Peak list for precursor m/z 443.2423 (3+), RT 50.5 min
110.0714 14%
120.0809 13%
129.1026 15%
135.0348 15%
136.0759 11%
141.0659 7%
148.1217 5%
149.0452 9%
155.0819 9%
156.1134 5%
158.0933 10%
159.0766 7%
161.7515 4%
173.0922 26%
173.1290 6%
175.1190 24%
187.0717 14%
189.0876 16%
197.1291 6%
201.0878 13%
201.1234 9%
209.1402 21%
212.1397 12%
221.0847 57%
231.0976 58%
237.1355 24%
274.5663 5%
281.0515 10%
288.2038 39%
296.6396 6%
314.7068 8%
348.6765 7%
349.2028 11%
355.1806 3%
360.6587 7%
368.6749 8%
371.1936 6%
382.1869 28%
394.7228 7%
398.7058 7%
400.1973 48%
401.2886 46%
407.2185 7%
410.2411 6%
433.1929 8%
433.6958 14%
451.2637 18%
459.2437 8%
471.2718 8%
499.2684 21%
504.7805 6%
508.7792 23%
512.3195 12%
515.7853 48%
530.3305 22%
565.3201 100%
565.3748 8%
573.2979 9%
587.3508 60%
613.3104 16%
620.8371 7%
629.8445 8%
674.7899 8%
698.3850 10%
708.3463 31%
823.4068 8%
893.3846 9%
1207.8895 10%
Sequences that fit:
- HVYVNQGEILR	99%
Chemical formula: C59H94N18O17
Share of listed intensity explained: 38%
Cleavages seen: 9 of 10
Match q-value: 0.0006
Protein: Prostate tumor-overexpressed gene 1 protein (PTOV1, Q86YD1)
Protein positions: 284-294
Neutral mass: 1326.705 Da
Order not shown by the fragments: H1-V2
Labelled peaks: {"587.3508": "y5", "400.1973": "b3", "401.2886": "y3", "288.2038": "y2", "382.1869": "b3-H2O", "237.1355": "b2", "175.1190": "y1", "530.3305": "y4", "499.2684": "b4", "209.1402": "a2", "613.3104": "b5", "110.0714": "immonium H", "512.3195": "y4-H2O", "349.2028": "y6-H2O++", "136.0759": "immonium Y", "698.3850": "y6-NH3", "158.0933": "y1-NH3", "471.2718": "a4", "371.1936": "b6++"}

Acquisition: Source organism: Homo sapiens. Sample details: material: primary tumor tissue (colon); clinical group: colorectal adenocarcinoma; extract: HLA class I peptides (W6/32 immunoprecipitation). These peptides were analyzed without prior protease digestion. Run on Orbitrap Ascend.